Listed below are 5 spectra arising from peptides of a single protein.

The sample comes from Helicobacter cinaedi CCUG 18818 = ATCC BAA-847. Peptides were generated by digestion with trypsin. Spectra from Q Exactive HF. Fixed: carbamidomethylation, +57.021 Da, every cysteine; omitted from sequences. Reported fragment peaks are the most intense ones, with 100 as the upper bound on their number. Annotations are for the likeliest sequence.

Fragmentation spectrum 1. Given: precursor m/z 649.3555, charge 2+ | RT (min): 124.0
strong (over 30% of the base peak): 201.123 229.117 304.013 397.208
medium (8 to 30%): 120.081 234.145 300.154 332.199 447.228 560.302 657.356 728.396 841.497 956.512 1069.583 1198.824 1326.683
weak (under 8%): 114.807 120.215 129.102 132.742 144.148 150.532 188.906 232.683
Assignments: 234.145 -> y2 +SK, 397.208 -> y3 +Y, 657.356 -> y5 +FL, 728.396 -> y6 +A, 841.497 -> y7 +I, 956.512 -> y8 +D, 1069.583 -> y9 +L, 229.117 -> b2 +DL, 129.102 -> y1-H2O, 201.123 -> a2, 300.154 -> internal DIA, 332.199 -> internal IAF, 120.081 -> immonium F
Likeliest peptide: DLLDIAFLYSK
Certainty: 99%

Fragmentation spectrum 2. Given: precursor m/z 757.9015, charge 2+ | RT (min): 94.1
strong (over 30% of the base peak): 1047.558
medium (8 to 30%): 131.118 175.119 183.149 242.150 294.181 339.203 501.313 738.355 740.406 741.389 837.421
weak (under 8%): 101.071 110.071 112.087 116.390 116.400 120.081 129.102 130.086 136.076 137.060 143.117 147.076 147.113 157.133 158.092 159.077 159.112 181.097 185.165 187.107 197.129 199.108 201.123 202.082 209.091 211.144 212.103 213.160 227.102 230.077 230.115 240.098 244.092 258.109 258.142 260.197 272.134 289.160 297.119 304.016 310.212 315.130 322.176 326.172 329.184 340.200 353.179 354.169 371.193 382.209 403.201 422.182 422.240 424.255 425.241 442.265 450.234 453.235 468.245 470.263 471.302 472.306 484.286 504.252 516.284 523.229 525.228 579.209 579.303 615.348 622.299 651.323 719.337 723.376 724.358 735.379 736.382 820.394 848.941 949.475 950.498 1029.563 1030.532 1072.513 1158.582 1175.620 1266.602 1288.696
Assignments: 175.119 -> y1 +R, 289.160 -> y2 +N, 403.201 -> y3 +N, 504.252 -> y4 +T, 651.323 -> y5 +F, 738.355 -> y6 +S, 837.421 -> y7 +V, 950.498 -> y8 +I, 1047.558 -> y9 +P, 1175.620 -> y10 +Q, 1288.696 -> y11 +L, 227.102 -> b2 +EP, 468.245 -> b4 +LQ, 158.092 -> y1-NH3, 272.134 -> y2-NH3, 820.394 -> y7-NH3, 1029.563 -> y9-H2O, 1030.532 -> y9-NH3, 1158.582 -> y10-NH3, 579.303 -> y10-H2O 2+, 209.091 -> b2-H2O, 322.176 -> b3-H2O, 450.234 -> b4-H2O, 199.108 -> a2, 159.112 -> internal VS-CO, 183.149 -> internal PL-CO, 185.165 -> internal IV-CO, 187.107 -> internal VS, 211.144 -> internal PL, 213.160 -> internal IV, 242.150 -> internal LQ, 310.212 -> internal PIV, 339.203 -> internal PLQ, 101.071 -> immonium Q, 112.087 -> immonium R-NH3, 120.081 -> immonium F
Likeliest peptide: EPLQPIVSFTNNR
Certainty: 99%

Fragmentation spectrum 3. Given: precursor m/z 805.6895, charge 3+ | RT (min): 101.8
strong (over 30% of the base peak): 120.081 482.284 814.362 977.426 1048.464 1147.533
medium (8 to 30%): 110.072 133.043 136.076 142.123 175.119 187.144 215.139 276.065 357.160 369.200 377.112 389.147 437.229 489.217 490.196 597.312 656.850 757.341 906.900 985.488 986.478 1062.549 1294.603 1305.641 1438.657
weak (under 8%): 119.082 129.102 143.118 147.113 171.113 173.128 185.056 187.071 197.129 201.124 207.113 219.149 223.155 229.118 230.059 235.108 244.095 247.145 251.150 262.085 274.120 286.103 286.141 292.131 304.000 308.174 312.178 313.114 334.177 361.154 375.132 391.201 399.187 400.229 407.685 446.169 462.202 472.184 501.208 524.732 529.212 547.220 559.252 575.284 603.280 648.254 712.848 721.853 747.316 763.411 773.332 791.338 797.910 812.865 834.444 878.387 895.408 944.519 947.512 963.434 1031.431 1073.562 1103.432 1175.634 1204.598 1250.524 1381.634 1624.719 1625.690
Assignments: 175.119 -> y1 +R, 312.178 -> y2 +H, 369.200 -> y3 +G, 482.284 -> y4 +L, 597.312 -> y5 +D, 757.341 -> y6 +C, 814.362 -> y7 +G, 407.685 -> y7 2+, 489.217 -> y8 2+ +Y, 1048.464 -> y9 +A, 524.732 -> y9 2+, 1147.533 -> y10 +V, 1294.603 -> y11 +F, 1381.634 -> y12 +S, 1624.719 -> y15 +GEG, 812.865 -> y15 2+, 878.387 -> y16 2+ +M, 906.900 -> y17 2+ +G, 963.434 -> y18 2+ +L, 215.139 -> b2 +IT, 490.196 -> b4 +CD, 603.280 -> b5 +L, 791.338 -> b7 +GM, 1031.431 -> y9-NH3, 197.129 -> b2-H2O, 357.160 -> b3-H2O, 472.184 -> b4-H2O, 773.332 -> b7-H2O, 1250.524 -> b12-H2O, 187.144 -> a2, 462.202 -> a4, 575.284 -> a5, 143.118 -> internal LG-CO, 171.113 -> internal LG, 187.071 -> internal GE, 201.124 -> internal DL-CO, 207.113 -> internal SF-CO, 219.149 -> internal FV-CO, 229.118 -> internal DL, 235.108 -> internal SF, 244.095 -> internal GEG, 247.145 -> internal FV, 262.085 -> internal TC, 274.120 -> internal GSF-H2O, 276.065 -> internal CD, 286.141 -> internal DLG, 292.131 -> internal GSF, 308.174 -> internal LGH, 334.177 -> internal SFV, 375.132 -> internal GMGE, 377.112 -> internal TCD, 389.147 -> internal CDL, 446.169 -> internal CDLG, 110.072 -> immonium H, 120.081 -> immonium F, 133.043 -> immonium C(cam), 136.076 -> immonium Y
Likeliest peptide: ITCDLGMGEGSFVAYGCDLGHR
Certainty: 99%

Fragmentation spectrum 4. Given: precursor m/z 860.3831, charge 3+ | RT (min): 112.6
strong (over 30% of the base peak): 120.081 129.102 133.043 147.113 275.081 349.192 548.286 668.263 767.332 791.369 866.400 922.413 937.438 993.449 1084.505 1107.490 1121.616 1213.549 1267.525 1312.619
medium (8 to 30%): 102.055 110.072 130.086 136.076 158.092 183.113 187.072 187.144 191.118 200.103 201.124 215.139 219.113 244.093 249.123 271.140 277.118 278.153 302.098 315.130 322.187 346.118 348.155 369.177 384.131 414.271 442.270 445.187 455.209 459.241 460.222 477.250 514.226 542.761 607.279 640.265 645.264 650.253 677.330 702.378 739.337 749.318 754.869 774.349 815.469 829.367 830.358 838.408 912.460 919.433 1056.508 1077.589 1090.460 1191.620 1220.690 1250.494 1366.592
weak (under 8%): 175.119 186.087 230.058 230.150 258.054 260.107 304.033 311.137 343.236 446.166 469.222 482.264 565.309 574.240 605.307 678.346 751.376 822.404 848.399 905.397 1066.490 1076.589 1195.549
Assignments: 147.113 -> y1 +K, 278.153 -> y2 +M, 349.192 -> y3 +A, 477.250 -> y4 +Q, 548.286 -> y5 +A, 677.330 -> y6 +E, 791.369 -> y7 +N, 922.413 -> y8 +M, 993.449 -> y9 +A, 1107.490 -> y10 +N, 1267.525 -> y11 +C, 1366.592 -> y12 +V, 302.098 -> b3 +DGE, 668.263 -> b7, 767.332 -> b8 +V, 866.400 -> b9 +V, 937.438 -> b10 +A, 469.222 -> b10 2+, 1084.505 -> b11 +F, 542.761 -> b11 2+, 1213.549 -> b12 +E, 607.279 -> b12 2+, 1312.619 -> b13 +V, 829.367 -> b16 2+ +CNA, 129.102 -> y1-H2O, 130.086 -> y1-NH3, 459.241 -> y4-H2O, 460.222 -> y4-NH3, 774.349 -> y7-NH3, 1090.460 -> y10-NH3, 1250.494 -> y11-NH3, 650.253 -> b7-H2O, 749.318 -> b8-H2O, 919.433 -> b10-H2O, 1066.490 -> b11-H2O, 1195.549 -> b12-H2O, 640.265 -> a7, 739.337 -> a8, 838.408 -> a9, 1056.508 -> a11, 158.092 -> internal NA-CO, 186.087 -> internal NA, 187.072 -> internal GE, 191.118 -> internal AF-CO, 200.103 -> internal AQ, 219.113 -> internal AF, 244.093 -> internal NE, 249.123 -> internal FE-CO, 260.107 -> internal VC, 271.140 -> internal AQA, 275.081 -> internal CN, 277.118 -> internal FE, 315.130 -> internal NEA, 346.118 -> internal CNA, 348.155 -> internal AFE, 445.187 -> internal VCNA, 102.055 -> immonium E, 110.072 -> immonium H, 120.081 -> immonium F, 133.043 -> immonium C(cam)
Likeliest peptide: DGEGATHVVAFEVCNAMNEAQAMK
Certainty: 99%

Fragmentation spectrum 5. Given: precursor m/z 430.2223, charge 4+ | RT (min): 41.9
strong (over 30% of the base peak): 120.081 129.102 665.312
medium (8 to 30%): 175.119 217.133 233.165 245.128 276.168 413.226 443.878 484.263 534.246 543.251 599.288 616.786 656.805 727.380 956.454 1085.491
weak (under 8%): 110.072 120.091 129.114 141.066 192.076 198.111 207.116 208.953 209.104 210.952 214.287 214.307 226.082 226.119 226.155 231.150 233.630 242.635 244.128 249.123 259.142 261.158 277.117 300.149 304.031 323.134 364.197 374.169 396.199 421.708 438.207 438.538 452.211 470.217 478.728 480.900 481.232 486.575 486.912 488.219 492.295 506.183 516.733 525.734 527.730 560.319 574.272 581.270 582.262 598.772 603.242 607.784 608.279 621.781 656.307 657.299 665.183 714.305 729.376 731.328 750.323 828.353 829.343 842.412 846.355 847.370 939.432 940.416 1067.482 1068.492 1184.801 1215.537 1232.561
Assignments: 175.119 -> y1 +R, 276.168 -> y2 +T, 413.226 -> y3 +H, 207.116 -> y3 2+, 484.263 -> y4 +A, 242.635 -> y4 2+, 599.288 -> y5 +D, 300.149 -> y5 2+, 727.380 -> y6 +K, 364.197 -> y6 2+, 842.412 -> y7 +D, 421.708 -> y7 2+, 956.454 -> y8 +N, 478.728 -> y8 2+, 1085.491 -> y9 +E, 543.251 -> y9 2+, 1232.561 -> y10 +F, 616.786 -> y10 2+, 665.312 -> y11 2+ +P, 443.878 -> y11 3+, 486.575 -> y12 3+ +K, 261.158 -> b2 +LF, 259.142 -> y2-NH3, 396.199 -> y3-NH3, 198.111 -> y3-H2O 2+, 233.630 -> y4-H2O 2+, 582.262 -> y5-NH3, 939.432 -> y8-NH3, 470.217 -> y8-NH3 2+, 1067.482 -> y9-H2O, 534.246 -> y9-H2O 2+, 1215.537 -> y10-NH3, 607.784 -> y10-H2O 2+, 608.279 -> y10-NH3 2+, 656.307 -> y11-H2O 2+, 656.805 -> y11-NH3 2+, 233.165 -> a2, 209.104 -> internal AH, 217.133 -> internal PF-CO, 226.155 -> internal KP, 244.128 -> internal DK, 245.128 -> internal PF, 249.123 -> internal FE-CO, 277.117 -> internal FE, 374.169 -> internal PFE, 603.242 -> internal PFEND, 110.072 -> immonium H, 120.081 -> immonium F, 129.114 -> immonium R, 486.912 -> y12 3+ M+1
Likeliest peptide: LFKPFENDKDAHTR
Certainty: 99%

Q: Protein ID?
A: Arginine biosynthesis bifunctional protein ArgJ (argJ, A0AAI8QI19).

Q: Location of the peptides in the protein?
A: DLLDIAFLYSK (35-45), EPLQPIVSFTNNR (46-58), LFKPFENDKDAHTR (138-151), DGEGATHVVAFEVCNAMNEAQAMK (272-295), ITCDLGMGEGSFVAYGCDLGHR (372-393).

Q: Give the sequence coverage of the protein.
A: 21% of the protein: 84 of 403 residues.